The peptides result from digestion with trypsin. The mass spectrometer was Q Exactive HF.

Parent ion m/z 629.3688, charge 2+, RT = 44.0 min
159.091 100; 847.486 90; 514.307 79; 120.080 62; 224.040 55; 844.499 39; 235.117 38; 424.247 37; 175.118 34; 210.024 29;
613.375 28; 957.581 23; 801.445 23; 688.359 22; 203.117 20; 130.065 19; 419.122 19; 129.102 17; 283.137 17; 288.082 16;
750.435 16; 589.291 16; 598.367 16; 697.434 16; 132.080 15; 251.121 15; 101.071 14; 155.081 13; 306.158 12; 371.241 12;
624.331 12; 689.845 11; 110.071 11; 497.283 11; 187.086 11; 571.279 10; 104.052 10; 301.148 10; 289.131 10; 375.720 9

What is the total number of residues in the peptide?
Residue count: 11.

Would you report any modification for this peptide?
No.

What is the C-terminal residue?
R, that is, arginine.

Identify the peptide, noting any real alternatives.
ATQIFVNLPVR (99%)

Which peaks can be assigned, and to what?
imm. Q (101.071); imm. F (120.080); b2-H2O (155.081); y1 (175.118); b3-H2O (283.137); b3 (301.148); y3 (371.241); y5 (598.367); y6 (697.434); y7 (844.499); y8 (957.581)

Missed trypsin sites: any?
Zero.

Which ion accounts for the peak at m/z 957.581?
The peak at m/z 957.581 comes from y8, that is, the last 8 residues (IFVNLPVR), charge 1+.